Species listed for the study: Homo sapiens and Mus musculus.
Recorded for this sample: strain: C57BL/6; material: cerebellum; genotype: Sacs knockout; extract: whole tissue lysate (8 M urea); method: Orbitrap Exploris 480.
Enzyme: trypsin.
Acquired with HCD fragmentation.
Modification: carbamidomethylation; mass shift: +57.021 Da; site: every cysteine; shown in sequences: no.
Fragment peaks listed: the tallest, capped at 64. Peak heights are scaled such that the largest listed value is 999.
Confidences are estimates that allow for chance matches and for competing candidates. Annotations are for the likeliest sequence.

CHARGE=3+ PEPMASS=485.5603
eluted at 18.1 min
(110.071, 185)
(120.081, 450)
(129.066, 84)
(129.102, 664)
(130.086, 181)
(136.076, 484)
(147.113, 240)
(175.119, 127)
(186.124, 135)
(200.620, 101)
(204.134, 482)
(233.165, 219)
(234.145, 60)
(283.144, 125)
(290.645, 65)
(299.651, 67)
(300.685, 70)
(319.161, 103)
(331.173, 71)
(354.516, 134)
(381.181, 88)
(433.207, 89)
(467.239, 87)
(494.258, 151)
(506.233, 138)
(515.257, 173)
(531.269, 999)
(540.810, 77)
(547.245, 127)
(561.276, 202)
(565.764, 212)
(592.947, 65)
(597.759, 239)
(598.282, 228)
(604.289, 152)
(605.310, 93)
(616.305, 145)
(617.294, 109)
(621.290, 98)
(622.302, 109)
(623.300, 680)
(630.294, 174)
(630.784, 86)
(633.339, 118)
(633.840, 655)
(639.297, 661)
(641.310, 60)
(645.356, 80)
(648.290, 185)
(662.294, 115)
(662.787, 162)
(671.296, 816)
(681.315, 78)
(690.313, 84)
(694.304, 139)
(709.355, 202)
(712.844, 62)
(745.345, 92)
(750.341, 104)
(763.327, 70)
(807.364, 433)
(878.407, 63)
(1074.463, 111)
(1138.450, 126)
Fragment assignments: 147.113: y1 +K, 204.134: y2 +G, 319.161: y3 +D, 433.207: y4 +N, 547.245: y5 +N, 648.290: y6 +T, 763.327: y7 +D, 597.759: y10++ +RQM[Oxidation], 671.296: y11++ +F, 129.102: y1-H2O, 130.086: y1-NH3, 186.124: y2-H2O, 630.294: y6-H2O, 565.764: y10-CH4SO++, 639.297: y11-CH4SO++, 662.294: y11-H2O++, 662.787: y11-NH3++, 200.620: b3-NH3++, 233.165: a2, 120.081: imm F
Match: IFRQM[Oxidation]DTNNDGK
Assignment confidence: 0.99
Formula: C59H95N19O22S
Precursor mass error: -2.0 ppm
Explained intensity: 42%
Order taken from the database: R3-M5